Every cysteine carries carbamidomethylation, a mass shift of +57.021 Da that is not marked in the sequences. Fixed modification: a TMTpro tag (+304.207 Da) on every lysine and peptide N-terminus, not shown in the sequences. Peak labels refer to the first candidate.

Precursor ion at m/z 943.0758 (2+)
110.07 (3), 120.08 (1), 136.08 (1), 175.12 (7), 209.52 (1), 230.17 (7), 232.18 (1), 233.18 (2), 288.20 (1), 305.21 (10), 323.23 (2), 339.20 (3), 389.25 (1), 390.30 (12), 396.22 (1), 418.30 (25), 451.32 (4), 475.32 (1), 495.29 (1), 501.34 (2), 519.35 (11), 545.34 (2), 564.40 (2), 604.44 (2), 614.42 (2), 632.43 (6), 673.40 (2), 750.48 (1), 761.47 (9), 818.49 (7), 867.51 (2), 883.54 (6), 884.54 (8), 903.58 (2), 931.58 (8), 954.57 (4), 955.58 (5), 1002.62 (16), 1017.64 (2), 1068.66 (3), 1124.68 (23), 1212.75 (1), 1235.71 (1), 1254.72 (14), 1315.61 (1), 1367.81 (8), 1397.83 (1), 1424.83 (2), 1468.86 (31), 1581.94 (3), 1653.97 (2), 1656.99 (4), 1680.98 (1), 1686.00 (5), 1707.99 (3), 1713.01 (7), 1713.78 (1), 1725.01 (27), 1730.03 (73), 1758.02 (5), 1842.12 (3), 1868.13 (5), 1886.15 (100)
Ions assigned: 175.12 -> y1+ +R, 288.20 -> y2+ +L, 389.25 -> y3+ +T, 545.34 -> y5+ +GV, 673.40 -> y6+ +Q, 883.54 -> y8+ +PL, 954.57 -> y9+ +A, 1124.68 -> y11+ +GL, 418.30 -> b1+ +I, 519.35 -> b2+ +T, 632.43 -> b3+ +I, 761.47 -> b4+ +E, 818.49 -> b5+ +G, 931.58 -> b6+ +L, 1002.62 -> b7+ +A, 1212.75 -> b9+ +PL, 1397.83 -> b11+ +QG, 1235.71 -> y12-H2O+, 501.34 -> b2-H2O+, 614.42 -> b3-H2O+, 390.30 -> a1+, 604.44 -> a3+, 903.58 -> a6+, 339.20 -> PLQ internal, 396.22 -> PLQG internal, 495.29 -> PLQGV internal, 305.21 -> intact tag
Best match: ITIEGLAPLQGVTLR 99%
PTMs: only the fixed ones
Elemental formula: C79[13C]7H150N20[15N]2O24
Theoretical neutral mass: 1884.1369 Da
Explained intensity: 33%
Cleavages seen: 13 of 14
Protein: Acyl-coenzyme A amino acid N-acyltransferase 2 (LOC103064477, A0A9F5N2Y5)
Residues whose order the peaks leave open: P8-L9

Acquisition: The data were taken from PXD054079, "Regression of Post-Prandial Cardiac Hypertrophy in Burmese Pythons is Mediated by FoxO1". Species: Python bivittatus. Conditions of this sample: material: heart ventricle tissue; mixed: pooled feeding timepoints (TMT multiplex). Proteolysis: trypsin. Instrument for these spectra: Q Exactive HF-X. Fragment m/z values are singly charged equivalents where a charge could be assigned, and as recorded otherwise.